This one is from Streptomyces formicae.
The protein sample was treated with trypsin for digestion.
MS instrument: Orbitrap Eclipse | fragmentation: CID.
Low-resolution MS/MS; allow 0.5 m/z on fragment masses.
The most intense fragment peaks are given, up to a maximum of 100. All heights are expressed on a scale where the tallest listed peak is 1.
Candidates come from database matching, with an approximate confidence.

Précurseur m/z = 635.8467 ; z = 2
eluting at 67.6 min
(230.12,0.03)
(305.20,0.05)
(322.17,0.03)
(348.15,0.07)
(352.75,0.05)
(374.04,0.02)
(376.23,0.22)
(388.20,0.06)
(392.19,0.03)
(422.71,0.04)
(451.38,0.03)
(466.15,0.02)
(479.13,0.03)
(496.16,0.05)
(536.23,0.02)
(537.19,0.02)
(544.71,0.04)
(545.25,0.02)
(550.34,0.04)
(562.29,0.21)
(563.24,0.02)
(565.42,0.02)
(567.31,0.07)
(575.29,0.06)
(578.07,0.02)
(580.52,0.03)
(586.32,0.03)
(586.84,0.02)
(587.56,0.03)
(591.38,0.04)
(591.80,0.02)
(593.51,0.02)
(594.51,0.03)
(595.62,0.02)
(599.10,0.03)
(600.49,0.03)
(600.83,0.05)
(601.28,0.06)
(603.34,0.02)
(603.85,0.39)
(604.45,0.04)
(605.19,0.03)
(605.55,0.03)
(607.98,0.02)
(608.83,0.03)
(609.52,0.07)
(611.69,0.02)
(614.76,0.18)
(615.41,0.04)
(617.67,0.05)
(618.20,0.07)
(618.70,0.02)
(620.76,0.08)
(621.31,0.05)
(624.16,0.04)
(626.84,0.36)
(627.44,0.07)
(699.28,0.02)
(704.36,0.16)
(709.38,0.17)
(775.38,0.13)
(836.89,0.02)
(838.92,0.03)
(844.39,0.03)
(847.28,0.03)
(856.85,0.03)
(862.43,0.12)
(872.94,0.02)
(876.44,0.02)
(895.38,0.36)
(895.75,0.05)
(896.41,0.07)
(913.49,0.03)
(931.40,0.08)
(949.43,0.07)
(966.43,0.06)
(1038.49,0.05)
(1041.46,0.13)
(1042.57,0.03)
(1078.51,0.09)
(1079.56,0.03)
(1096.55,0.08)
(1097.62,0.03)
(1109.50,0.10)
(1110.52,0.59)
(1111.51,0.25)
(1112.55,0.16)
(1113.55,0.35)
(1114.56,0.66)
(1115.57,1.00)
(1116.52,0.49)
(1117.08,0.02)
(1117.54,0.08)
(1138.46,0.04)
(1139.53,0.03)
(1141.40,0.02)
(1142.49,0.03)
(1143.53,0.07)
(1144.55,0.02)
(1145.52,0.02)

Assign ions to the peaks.
ion	m/z
y2	322.17
a1	348.15
b1	376.23
y3-NH3	392.19
y4	496.16
b2	562.29
b2+i	563.24
y5	567.31
b3-H2O	615.41
y6-NH3	621.31
parent-H2O²⁺	626.84
b4	704.36
y7	709.38
b5	775.38
b6-H2O	844.39
b6	862.43
y8	895.38
b7-H2O	931.40
b7	949.43
b8-H2O	1078.51
b8-H2O+i	1079.56
b8	1096.55
b8+i	1097.62

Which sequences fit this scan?
(tmtpro)-AWAAASSFR
Probability: 99%

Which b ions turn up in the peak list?
b1, b2, b4, b5, b6, b7 and b8.

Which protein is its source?
Catalase-peroxidase (katG, A0A291Q0V3), residues 477 to 485.